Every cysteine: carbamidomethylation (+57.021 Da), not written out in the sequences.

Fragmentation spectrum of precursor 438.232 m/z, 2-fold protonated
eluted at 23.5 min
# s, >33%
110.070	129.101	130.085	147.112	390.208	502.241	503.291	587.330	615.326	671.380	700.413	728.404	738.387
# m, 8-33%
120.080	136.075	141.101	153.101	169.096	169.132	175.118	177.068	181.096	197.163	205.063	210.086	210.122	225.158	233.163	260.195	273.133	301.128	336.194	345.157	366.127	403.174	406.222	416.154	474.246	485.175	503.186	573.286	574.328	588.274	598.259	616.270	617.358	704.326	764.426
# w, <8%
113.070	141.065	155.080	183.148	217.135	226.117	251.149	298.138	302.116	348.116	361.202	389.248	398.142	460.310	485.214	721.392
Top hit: HYDSLLK [near certain]
PTMs: none
Molecular formula: C40H62N10O12
Monoisotopic mass: 874.4549 Da
Backbone bonds with an ion: 5 of 6
Organism: Flavobacterium johnsoniae
Order taken from the database: H1-Y2
Peaks accounted for: y1-H2O at 129.101; H immonium at 110.070; y1 at 147.112; y1-NH3 at 130.085; y2 at 260.195; b2 at 301.128; b5-H2O at 598.259; b4 at 503.186; a5 at 588.274; a2 at 273.133; b5 at 616.270; Y immonium at 136.075; b4-H2O at 485.175; b3 at 416.154; internal YDS at 366.127; b3-H2O at 398.142; internal YDS-H2O at 348.116; y4 at 460.310

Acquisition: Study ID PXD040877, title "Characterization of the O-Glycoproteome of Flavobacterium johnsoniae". This sample is of Flavobacterium johnsoniae UW101 origin. The sample: strain: UW101; material: soluble fraction; extract: SDS-PAGE gel bands, trypsin digest. Digestion protease: trypsin. For these measurements the instrument was Orbitrap Fusion Lumos.